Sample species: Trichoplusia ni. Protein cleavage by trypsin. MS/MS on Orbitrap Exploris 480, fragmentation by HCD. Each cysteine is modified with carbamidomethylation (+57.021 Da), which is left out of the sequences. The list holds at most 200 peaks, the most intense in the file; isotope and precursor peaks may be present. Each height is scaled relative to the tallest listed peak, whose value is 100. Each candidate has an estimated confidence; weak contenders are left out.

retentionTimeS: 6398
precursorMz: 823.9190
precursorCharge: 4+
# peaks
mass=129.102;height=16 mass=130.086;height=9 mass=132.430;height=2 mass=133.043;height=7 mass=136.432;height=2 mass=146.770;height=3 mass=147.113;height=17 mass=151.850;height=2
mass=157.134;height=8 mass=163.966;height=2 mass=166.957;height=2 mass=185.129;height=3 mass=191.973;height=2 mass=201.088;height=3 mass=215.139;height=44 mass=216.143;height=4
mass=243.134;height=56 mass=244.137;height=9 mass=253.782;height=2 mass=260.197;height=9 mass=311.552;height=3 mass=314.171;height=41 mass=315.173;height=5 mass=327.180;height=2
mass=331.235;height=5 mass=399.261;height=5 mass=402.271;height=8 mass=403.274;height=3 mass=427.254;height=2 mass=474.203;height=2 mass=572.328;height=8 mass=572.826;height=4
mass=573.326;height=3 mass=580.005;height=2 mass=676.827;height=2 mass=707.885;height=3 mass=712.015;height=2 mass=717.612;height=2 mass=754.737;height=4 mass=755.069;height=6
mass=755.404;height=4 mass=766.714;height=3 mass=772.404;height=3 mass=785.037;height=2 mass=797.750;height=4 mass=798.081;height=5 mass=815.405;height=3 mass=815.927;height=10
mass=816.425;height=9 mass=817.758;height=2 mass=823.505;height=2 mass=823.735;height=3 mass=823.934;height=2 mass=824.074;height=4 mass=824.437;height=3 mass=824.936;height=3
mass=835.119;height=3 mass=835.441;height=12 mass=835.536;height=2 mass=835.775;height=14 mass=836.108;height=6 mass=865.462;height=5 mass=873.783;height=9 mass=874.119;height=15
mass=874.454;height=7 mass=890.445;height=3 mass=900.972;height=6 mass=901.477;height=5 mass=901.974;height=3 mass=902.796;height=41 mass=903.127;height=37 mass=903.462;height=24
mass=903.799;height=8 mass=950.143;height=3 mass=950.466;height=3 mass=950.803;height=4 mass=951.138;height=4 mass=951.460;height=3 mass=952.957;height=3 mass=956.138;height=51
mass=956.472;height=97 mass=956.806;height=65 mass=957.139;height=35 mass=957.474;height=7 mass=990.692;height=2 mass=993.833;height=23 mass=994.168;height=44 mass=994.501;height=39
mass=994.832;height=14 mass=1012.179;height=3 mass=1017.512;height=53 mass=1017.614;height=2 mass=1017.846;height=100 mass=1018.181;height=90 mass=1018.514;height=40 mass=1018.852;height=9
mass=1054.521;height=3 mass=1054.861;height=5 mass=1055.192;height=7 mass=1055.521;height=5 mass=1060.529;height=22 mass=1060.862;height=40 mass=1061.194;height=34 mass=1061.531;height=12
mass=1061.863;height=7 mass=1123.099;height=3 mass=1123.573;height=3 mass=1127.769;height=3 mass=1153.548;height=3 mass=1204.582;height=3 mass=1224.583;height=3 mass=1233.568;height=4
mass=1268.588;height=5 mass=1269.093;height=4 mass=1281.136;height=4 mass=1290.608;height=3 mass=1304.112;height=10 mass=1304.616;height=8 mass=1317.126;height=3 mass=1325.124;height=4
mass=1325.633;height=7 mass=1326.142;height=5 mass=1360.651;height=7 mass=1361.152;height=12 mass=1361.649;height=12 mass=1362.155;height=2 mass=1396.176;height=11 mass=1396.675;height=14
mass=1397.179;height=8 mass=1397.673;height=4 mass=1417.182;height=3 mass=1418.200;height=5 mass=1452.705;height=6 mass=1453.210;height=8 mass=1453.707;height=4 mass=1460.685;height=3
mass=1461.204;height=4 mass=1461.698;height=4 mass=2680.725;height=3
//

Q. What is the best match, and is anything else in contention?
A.
1. IEALCSDLEARYAAVSEAAEQRGASLEAALK (high, 99%)

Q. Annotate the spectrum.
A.
129.102	y1-18
130.086	y1-17
133.043	C(cam) immonium
147.113	y1
157.134	AL-28 internal
185.129	AL internal
201.088	EA internal
215.139	a2
216.143	a2 isotope
243.134	b2
244.137	b2 isotope
260.197	y2
314.171	b3
315.173	b3 isotope
331.235	y3
399.261	a4
402.271	y4
403.274	y4 isotope
427.254	b4
474.203	EALC internal
572.328	y11^2+
572.826	y11^2+ isotope
573.326	y11^2+ 2nd isotope
707.885	y14^2+
754.737	y22^3+
755.069	y22^3+ isotope
755.404	y22^3+ 2nd isotope
772.404	y15^2+
797.750	y23^3+
798.081	y23^3+ isotope
815.927	y16^2+
816.425	y16^2+ isotope
835.441	y24^3+
835.775	y24^3+ isotope
836.108	y24^3+ 2nd isotope
865.462	y17^2+
873.783	y25^3+
874.119	y25^3+ isotope
874.454	y25^3+ 2nd isotope
900.972	y18^2+
901.477	y18^2+ isotope
901.974	y18^2+ 2nd isotope
902.796	y26^3+
903.127	y26^3+ isotope
903.462	y26^3+ 2nd isotope
903.799	y26^3+ 3rd isotope
956.138	y27^3+
956.472	y27^3+ isotope
956.806	y27^3+ 2nd isotope
957.139	y27^3+ 3rd isotope
993.833	y28^3+
994.168	y28^3+ isotope
994.501	y28^3+ 2nd isotope
994.832	y28^3+ 3rd isotope
1017.512	y29^3+
1017.846	y29^3+ isotope
1018.181	y29^3+ 2nd isotope
1018.514	y29^3+ 3rd isotope
1060.529	y30^3+
1060.862	y30^3+ isotope
1061.194	y30^3+ 2nd isotope
1061.531	y30^3+ 3rd isotope
1325.124	b25^2+
1325.633	b25^2+ isotope
1326.142	b25^2+ 2nd isotope

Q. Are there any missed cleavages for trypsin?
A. It contains 2, located after R11 and R22.

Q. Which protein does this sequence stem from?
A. Spectrin beta chain, non-erythrocytic 1 isoform X1 (LOC113507246, A0A7E5WZP3), residues 1722 to 1752.